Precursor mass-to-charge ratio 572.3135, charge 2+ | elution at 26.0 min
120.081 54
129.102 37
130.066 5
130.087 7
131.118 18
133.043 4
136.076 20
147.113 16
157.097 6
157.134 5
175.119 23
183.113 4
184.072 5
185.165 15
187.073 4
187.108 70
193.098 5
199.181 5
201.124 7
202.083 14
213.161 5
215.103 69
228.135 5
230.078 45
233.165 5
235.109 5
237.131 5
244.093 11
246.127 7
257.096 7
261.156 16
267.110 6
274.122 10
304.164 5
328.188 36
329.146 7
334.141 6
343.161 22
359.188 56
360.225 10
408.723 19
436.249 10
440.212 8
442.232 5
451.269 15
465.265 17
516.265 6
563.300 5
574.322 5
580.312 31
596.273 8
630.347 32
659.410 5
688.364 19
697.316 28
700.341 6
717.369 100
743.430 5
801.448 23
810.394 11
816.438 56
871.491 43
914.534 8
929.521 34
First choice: DVLVHEYLR
Confidence in the match: secure, 99%
Calculated monoisotopic mass: 1142.6084 Da | Error: +3.5 ppm | Share of listed intensity explained: 50% | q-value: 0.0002 | Precursor neutral mass: 1142.612 Da | Residues the ladder does not order: D1-V2, Y7-L8
Peak identities:
* 136.08 = imm. Y
* 175.12 = y1
* 185.17 = int. VL-28
* 187.11 = a2
* 213.16 = int. VL
* 215.10 = b2
* 267.11 = int. HE
* 328.19 = b3
* 359.19 = y5^2
* 408.72 = y6^2
* 451.27 = y3
* 465.27 = y7^2
* 580.31 = y4
* 700.34 = y5-17
* 717.37 = y5
* 816.44 = y6
* 929.52 = y7

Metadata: Conditions of this sample: organism: Plasmodium falciparum; strain: NF54; extract: streptavidin pull-down of biotinylated proteins; method: nanoLC-MS/MS Orbitrap Exploris 480 DDA positive mode. The sample was digested using trypsin. These are HCD spectra.